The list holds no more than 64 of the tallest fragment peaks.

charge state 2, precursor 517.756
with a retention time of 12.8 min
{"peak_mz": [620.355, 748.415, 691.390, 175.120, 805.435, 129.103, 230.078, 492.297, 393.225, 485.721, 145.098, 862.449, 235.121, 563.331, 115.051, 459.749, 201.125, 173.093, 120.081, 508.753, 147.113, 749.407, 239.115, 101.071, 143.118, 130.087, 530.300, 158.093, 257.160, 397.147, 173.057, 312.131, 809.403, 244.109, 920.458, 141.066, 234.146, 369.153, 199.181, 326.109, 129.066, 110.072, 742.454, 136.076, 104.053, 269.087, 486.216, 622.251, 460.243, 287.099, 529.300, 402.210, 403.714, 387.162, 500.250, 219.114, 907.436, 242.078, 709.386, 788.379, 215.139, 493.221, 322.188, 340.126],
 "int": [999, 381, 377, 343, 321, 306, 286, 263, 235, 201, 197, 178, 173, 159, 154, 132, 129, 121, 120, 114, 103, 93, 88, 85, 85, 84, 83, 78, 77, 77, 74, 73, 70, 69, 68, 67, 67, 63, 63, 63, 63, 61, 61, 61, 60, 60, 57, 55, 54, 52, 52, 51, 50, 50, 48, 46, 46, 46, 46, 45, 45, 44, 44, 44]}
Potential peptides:
#1 GGDGGAGAVAFR, 99%
Modified residues: none
Formula: C43H67N15O15
Cleavages seen: 10 of 11
Observed mass: 1033.497 Da
Fragment matches: 101.071 GA-CO internal | 115.051 b2 | 120.081 Imm-F | 129.066 GA internal | 158.093 y1-NH3 | 173.057 GD internal | 175.120 y1 | 219.114 AF internal | 230.078 b3 | 269.087 b4-H2O | 287.099 b4 | 322.188 y2 | 326.109 b5-H2O | 393.225 y3 | 397.147 b6-H2O | 492.297 y4 | 508.753 parent-H2O²⁺ | 563.331 y5 | 620.355 y6 | 691.390 y7 | 748.415 y8 | 805.435 y9 | 920.458 y10

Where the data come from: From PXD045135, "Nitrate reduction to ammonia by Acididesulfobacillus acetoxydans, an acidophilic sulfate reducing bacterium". Species sampled: Acididesulfobacillus acetoxydans. Recorded for this sample: strain: DSM 29876; material: cells; medium: anoxic basal medium with glycerol and yeast extract; time: mid-exponential phase; treatment: nitrate as electron acceptor (20 mM nitrate). The digestion used trypsin. Mass spectrometer Orbitrap Exploris 480, fragmentation HCD.